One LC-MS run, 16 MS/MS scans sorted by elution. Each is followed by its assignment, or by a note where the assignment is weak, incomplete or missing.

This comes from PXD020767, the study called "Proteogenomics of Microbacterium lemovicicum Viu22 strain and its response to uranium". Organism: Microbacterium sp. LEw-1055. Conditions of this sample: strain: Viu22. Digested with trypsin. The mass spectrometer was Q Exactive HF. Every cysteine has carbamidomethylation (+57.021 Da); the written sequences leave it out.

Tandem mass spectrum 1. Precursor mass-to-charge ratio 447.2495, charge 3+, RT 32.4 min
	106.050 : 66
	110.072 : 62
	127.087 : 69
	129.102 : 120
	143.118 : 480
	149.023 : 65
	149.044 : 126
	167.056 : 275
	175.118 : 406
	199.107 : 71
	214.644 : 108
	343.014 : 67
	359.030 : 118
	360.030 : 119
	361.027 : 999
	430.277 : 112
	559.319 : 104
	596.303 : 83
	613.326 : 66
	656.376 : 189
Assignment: KLEQNAPEALAR
Match confidence: fairly high
Modified residues: none
Observed mass: 1338.727 Da
Labelled peaks:
	106.050 : 66 (?)
	110.072 : 62 (?)
	127.087 : 69 (?)
	129.102 : 120 (?)
	143.118 : 480 (?)
	149.023 : 65 (?)
	149.044 : 126 (?)
	167.056 : 275 (?)
	175.118 : 406 (y1)
	199.107 : 71 (?)
	214.644 : 108 (?)
	343.014 : 67 (?)
	359.030 : 118 (?)
	360.030 : 119 (?)
	361.027 : 999 (?)
	430.277 : 112 (y4)
	559.319 : 104 (y5)
	596.303 : 83 (b5-NH3)
	613.326 : 66 (b5)
	656.376 : 189 (y6)

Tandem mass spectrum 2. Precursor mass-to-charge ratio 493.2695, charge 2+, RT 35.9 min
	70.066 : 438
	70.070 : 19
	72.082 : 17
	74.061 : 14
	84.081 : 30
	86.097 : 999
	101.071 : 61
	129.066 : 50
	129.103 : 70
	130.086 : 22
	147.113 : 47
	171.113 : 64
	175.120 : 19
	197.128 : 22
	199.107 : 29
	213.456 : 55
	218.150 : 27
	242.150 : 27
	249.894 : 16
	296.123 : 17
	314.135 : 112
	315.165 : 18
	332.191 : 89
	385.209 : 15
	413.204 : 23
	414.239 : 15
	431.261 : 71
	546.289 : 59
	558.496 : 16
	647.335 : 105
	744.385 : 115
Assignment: GALPTDVNAK
Match confidence: high
Modified residues: none
Observed mass: 984.524 Da
Labelled peaks:
	70.066 : 438 (imm(P))
	70.070 : 19 (?)
	72.082 : 17 (imm(V))
	74.061 : 14 (imm(T))
	84.081 : 30 (imm(K-NH3))
	86.097 : 999 (imm(L/I))
	101.071 : 61 (a2)
	129.066 : 50 (b2)
	129.103 : 70 (y1-H2O)
	130.086 : 22 (y1-NH3)
	147.113 : 47 (y1)
	171.113 : 64 (int(PT-CO))
	175.120 : 19 (?)
	197.128 : 22 (?)
	199.107 : 29 (int(PT))
	213.456 : 55 (?)
	218.150 : 27 (y2)
	242.150 : 27 (b3)
	249.894 : 16 (?)
	296.123 : 17 (int(PTD-H2O))
	314.135 : 112 (int(PTD))
	315.165 : 18 (y3-NH3)
	332.191 : 89 (y3)
	385.209 : 15 (?)
	413.204 : 23 (int(PTDV))
	414.239 : 15 (y4-NH3)
	431.261 : 71 (y4)
	546.289 : 59 (y5)
	558.496 : 16 (?)
	647.335 : 105 (y6)
	744.385 : 115 (y7)

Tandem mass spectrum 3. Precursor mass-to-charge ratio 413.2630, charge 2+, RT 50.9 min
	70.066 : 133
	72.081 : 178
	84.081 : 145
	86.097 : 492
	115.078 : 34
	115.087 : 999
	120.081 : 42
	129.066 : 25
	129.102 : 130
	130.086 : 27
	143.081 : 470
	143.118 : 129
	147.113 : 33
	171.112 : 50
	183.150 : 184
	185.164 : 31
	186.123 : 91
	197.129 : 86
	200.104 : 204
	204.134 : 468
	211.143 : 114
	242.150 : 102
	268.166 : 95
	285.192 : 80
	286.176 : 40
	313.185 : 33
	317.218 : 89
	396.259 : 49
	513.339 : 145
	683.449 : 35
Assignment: AAGLVPLGK
Match confidence: high
Modified residues: none
Source protein: Glutamyl-tRNA(Gln) amidotransferase subunit A (gatA, A0A4Y3QPV1)
Observed mass: 824.511 Da
Labelled peaks:
	70.066 : 133 (imm(P))
	72.081 : 178 (imm(V))
	84.081 : 145 (imm(K-NH3))
	86.097 : 492 (imm(L/I))
	115.078 : 34 (?)
	115.087 : 999 (a2)
	120.081 : 42 (?)
	129.066 : 25 (int(AG))
	129.102 : 130 (y1-H2O)
	130.086 : 27 (y1-NH3)
	143.081 : 470 (b2)
	143.118 : 129 (int(GL-CO))
	147.113 : 33 (y1)
	171.112 : 50 (int(GL))
	183.150 : 184 (int(PL-CO))
	185.164 : 31 (?)
	186.123 : 91 (y2-H2O)
	197.129 : 86 (int(VP))
	200.104 : 204 (b3)
	204.134 : 468 (y2)
	211.143 : 114 (int(PL))
	242.150 : 102 (int(AGL))
	268.166 : 95 (int(PLG))
	285.192 : 80 (a4)
	286.176 : 40 (?)
	313.185 : 33 (b4)
	317.218 : 89 (y3)
	396.259 : 49 (y4-H2O)
	513.339 : 145 (y5)
	683.449 : 35 (y7)

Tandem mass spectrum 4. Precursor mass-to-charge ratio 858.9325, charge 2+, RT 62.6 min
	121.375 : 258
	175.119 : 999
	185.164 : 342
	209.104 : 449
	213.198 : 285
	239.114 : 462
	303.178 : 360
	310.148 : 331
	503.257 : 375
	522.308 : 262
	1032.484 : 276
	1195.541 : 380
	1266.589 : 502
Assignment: LVTHAYDVLSDAEQR
Match confidence: fairly high
Modified residues: none
Observed mass: 1715.850 Da
Labelled peaks:
	121.375 : 258 (?)
	175.119 : 999 (y1)
	185.164 : 342 (a2)
	209.104 : 449 (int(HA))
	213.198 : 285 (?)
	239.114 : 462 (int(TH))
	303.178 : 360 (y2)
	310.148 : 331 (?)
	503.257 : 375 (y4)
	522.308 : 262 (b5)
	1032.484 : 276 (y9)
	1195.541 : 380 (y10)
	1266.589 : 502 (y11)

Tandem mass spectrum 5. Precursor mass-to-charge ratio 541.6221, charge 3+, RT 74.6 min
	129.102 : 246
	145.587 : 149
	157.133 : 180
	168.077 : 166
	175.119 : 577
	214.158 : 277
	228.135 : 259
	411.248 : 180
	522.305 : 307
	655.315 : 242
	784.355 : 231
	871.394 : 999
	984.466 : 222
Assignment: QGLLAGVISEEDVHR
Match confidence: fairly high
Modified residues: none
Observed mass: 1621.844 Da
Labelled peaks:
	129.102 : 246 (?)
	145.587 : 149 (?)
	157.133 : 180 (?)
	168.077 : 166 (b2-H2O)
	175.119 : 577 (y1)
	214.158 : 277 (?)
	228.135 : 259 (int(AGV))
	411.248 : 180 (y3)
	522.305 : 307 (b6-H2O)
	655.315 : 242 (y5)
	784.355 : 231 (y6)
	871.394 : 999 (y7)
	984.466 : 222 (y8)

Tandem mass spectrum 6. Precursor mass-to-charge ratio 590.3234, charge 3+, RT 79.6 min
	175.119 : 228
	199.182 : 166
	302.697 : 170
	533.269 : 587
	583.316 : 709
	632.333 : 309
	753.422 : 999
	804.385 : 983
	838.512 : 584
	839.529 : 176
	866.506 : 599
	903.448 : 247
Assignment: RTPIDLGLVGDVGETAR
Match confidence: fairly high
Modified residues: none
Observed mass: 1767.948 Da
Labelled peaks:
	175.119 : 228 (y1)
	199.182 : 166 (?)
	302.697 : 170 (?)
	533.269 : 587 (y5)
	583.316 : 709 (b5)
	632.333 : 309 (y6)
	753.422 : 999 (b7)
	804.385 : 983 (y8)
	838.512 : 584 (a8)
	839.529 : 176 (?)
	866.506 : 599 (b8)
	903.448 : 247 (y9)

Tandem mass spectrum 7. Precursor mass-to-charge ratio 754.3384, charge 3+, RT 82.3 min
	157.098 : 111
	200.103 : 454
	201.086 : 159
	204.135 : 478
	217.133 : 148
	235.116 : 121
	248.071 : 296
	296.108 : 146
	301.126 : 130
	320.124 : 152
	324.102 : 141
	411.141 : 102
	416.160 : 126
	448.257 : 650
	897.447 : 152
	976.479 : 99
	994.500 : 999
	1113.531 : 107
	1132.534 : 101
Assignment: AGAESCYIDYHPSFGASPFGK
Match confidence: fairly high
Modified residues: only the fixed ones
Observed mass: 2259.993 Da
Labelled peaks:
	157.098 : 111 (?)
	200.103 : 454 (b3)
	201.086 : 159 (int(AE))
	204.135 : 478 (y2)
	217.133 : 148 (?)
	235.116 : 121 (?)
	248.071 : 296 (int(SC))
	296.108 : 146 (int(CY-CO))
	301.126 : 130 (?)
	320.124 : 152 (?)
	324.102 : 141 (int(CY))
	411.141 : 102 (?)
	416.160 : 126 (int(DYH))
	448.257 : 650 (y4)
	897.447 : 152 (y9)
	976.479 : 99 (?)
	994.500 : 999 (y10)
	1113.531 : 107 (?)
	1132.534 : 101 (?)

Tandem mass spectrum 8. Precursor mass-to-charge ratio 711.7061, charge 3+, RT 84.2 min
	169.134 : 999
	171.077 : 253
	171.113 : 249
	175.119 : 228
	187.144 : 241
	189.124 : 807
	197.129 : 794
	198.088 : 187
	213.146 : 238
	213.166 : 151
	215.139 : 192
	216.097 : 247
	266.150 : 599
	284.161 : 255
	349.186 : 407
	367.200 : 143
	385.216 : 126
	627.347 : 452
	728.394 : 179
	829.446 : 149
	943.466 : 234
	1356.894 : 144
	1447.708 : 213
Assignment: LRDLETTNTSSGATPVSTIGL
Match confidence: fairly high
Modified residues: none
Observed mass: 2132.096 Da
Labelled peaks:
	169.134 : 999 (?)
	171.077 : 253 (?)
	171.113 : 249 (y2-H2O)
	175.119 : 228 (?)
	187.144 : 241 (?)
	189.124 : 807 (y2)
	197.129 : 794 (?)
	198.088 : 187 (int(SGA-H2O))
	213.146 : 238 (?)
	213.166 : 151 (?)
	215.139 : 192 (?)
	216.097 : 247 (int(SGA))
	266.150 : 599 (int(PVS-H2O))
	284.161 : 255 (int(PVS))
	349.186 : 407 (?)
	367.200 : 143 (?)
	385.216 : 126 (b3)
	627.347 : 452 (b5)
	728.394 : 179 (b6)
	829.446 : 149 (b7)
	943.466 : 234 (?)
	1356.894 : 144 (?)
	1447.708 : 213 (b14)

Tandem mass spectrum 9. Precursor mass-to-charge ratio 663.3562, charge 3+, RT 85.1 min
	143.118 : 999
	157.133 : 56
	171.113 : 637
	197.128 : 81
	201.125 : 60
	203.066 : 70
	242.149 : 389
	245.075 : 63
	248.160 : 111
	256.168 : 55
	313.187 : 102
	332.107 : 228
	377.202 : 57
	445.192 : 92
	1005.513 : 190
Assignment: AVAAISDELLNSAKEVETK
Match confidence: fairly high
Modified residues: none
Observed mass: 1987.047 Da
Labelled peaks:
	143.118 : 999 (a2)
	157.133 : 56 (?)
	171.113 : 637 (b2)
	197.128 : 81 (?)
	201.125 : 60 (int(IS))
	203.066 : 70 (int(SD))
	242.149 : 389 (b3)
	245.075 : 63 (int(DE))
	248.160 : 111 (y2)
	256.168 : 55 (?)
	313.187 : 102 (b4)
	332.107 : 228 (int(SDE))
	377.202 : 57 (y3)
	445.192 : 92 (int(ISDE))
	1005.513 : 190 (y9)

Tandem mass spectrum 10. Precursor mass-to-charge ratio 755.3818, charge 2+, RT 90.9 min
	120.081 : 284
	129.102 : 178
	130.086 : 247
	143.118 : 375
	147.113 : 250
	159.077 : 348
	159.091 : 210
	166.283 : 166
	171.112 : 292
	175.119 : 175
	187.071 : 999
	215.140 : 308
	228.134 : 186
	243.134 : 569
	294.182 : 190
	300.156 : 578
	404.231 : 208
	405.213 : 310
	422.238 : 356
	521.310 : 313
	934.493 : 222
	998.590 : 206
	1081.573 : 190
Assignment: GEIEFDGQIVQFK
Match confidence: high
Modified residues: none
Observed mass: 1508.749 Da
Labelled peaks:
	120.081 : 284 (imm(F))
	129.102 : 178 (y1-H2O)
	130.086 : 247 (y1-NH3)
	143.118 : 375 (?)
	147.113 : 250 (y1)
	159.077 : 348 (a2)
	159.091 : 210 (?)
	166.283 : 166 (?)
	171.112 : 292 (?)
	175.119 : 175 (?)
	187.071 : 999 (b2)
	215.140 : 308 (int(EI-CO))
	228.134 : 186 (int(VQ))
	243.134 : 569 (int(EI))
	294.182 : 190 (y2)
	300.156 : 578 (b3)
	404.231 : 208 (y3-H2O)
	405.213 : 310 (y3-NH3)
	422.238 : 356 (y3)
	521.310 : 313 (y4)
	934.493 : 222 (y8)
	998.590 : 206 (?)
	1081.573 : 190 (y9)

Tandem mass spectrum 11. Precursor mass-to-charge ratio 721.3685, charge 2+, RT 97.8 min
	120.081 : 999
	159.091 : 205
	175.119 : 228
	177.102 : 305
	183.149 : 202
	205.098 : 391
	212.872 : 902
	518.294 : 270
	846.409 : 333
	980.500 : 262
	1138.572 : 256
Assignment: GFVSASFLDTELR
Match confidence: fairly high
Modified residues: none
Observed mass: 1440.722 Da
Labelled peaks:
	120.081 : 999 (imm(F))
	159.091 : 205 (?)
	175.119 : 228 (y1)
	177.102 : 305 (a2)
	183.149 : 202 (?)
	205.098 : 391 (b2)
	212.872 : 902 (?)
	518.294 : 270 (y4)
	846.409 : 333 (?)
	980.500 : 262 (y8)
	1138.572 : 256 (y10)

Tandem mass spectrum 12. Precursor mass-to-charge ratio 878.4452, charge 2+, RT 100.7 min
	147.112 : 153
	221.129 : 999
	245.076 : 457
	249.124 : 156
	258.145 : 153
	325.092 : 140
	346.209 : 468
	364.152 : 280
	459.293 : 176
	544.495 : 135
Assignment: TFDELM[+15.9949]TLTQTIAQK
Match confidence: fairly high
Modified residues: oxidation on M6
Observed mass: 1754.876 Da
Labelled peaks:
	147.112 : 153 (y1)
	221.129 : 999 (a2)
	245.076 : 457 (int(DE))
	249.124 : 156 (b2)
	258.145 : 153 (y2-NH3)
	325.092 : 140 (?)
	346.209 : 468 (y3)
	364.152 : 280 (b3)
	459.293 : 176 (y4)
	544.495 : 135 (?)

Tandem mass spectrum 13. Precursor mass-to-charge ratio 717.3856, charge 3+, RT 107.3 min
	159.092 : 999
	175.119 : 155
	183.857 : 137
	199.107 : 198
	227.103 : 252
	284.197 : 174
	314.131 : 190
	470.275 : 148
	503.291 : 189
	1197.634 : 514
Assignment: GLIWPESVAPFDVHVVATGR
Match confidence: fairly high
Modified residues: none
Source protein: Proline--tRNA ligase (proS, A0A147F6R9)
Observed mass: 2149.135 Da
Labelled peaks:
	159.092 : 999 (imm(W))
	175.119 : 155 (y1)
	183.857 : 137 (?)
	199.107 : 198 (int(PE-CO))
	227.103 : 252 (int(PE))
	284.197 : 174 (b3)
	314.131 : 190 (int(PES))
	470.275 : 148 (b4)
	503.291 : 189 (y5)
	1197.634 : 514 (b11)

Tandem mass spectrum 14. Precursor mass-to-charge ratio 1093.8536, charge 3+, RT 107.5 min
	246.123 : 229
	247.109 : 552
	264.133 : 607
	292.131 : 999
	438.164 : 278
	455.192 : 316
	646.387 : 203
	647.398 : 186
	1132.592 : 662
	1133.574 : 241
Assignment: QYYQFPDDLDVDRYTIDGVSQDTISAVR
Match confidence: low
Observed mass: 3278.539 Da
Labelled peaks:
	246.123 : 229 (?)
	247.109 : 552 (?)
	264.133 : 607 (a2)
	292.131 : 999 (b2)
	438.164 : 278 (b3-NH3)
	455.192 : 316 (b3)
	646.387 : 203 (y6)
	647.398 : 186 (?)
	1132.592 : 662 (y11)
	1133.574 : 241 (?)

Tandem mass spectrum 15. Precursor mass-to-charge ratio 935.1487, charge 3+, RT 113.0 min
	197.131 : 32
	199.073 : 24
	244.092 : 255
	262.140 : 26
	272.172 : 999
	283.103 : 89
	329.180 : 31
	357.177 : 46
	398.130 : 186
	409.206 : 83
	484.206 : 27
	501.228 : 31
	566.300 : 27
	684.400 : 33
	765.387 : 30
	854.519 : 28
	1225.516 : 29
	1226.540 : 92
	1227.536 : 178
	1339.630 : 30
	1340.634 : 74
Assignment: DAGLPVGAYTNLYATNEQAAVIIADPR
Match confidence: low
Observed mass: 2802.424 Da
Labelled peaks:
	197.131 : 32 (?)
	199.073 : 24 (?)
	244.092 : 255 (b3)
	262.140 : 26 (?)
	272.172 : 999 (y2)
	283.103 : 89 (?)
	329.180 : 31 (a4)
	357.177 : 46 (b4)
	398.130 : 186 (?)
	409.206 : 83 (?)
	484.206 : 27 (?)
	501.228 : 31 (?)
	566.300 : 27 (?)
	684.400 : 33 (y6)
	765.387 : 30 (?)
	854.519 : 28 (?)
	1225.516 : 29 (?)
	1226.540 : 92 (?)
	1227.536 : 178 (?)
	1339.630 : 30 (?)
	1340.634 : 74 (?)

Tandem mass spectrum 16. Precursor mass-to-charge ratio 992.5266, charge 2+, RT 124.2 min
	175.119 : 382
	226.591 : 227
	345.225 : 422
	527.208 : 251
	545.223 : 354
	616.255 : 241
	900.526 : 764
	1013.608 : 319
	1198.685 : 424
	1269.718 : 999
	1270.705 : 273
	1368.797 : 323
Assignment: DADTAAAVANAIGSQLAVAVR
Match confidence: fairly high
Modified residues: none
Observed mass: 1983.039 Da
Labelled peaks:
	175.119 : 382 (y1)
	226.591 : 227 (?)
	345.225 : 422 (y3)
	527.208 : 251 (b6-H2O)
	545.223 : 354 (b6)
	616.255 : 241 (b7)
	900.526 : 764 (y9)
	1013.608 : 319 (y10)
	1198.685 : 424 (y12)
	1269.718 : 999 (y13)
	1270.705 : 273 (?)
	1368.797 : 323 (y14)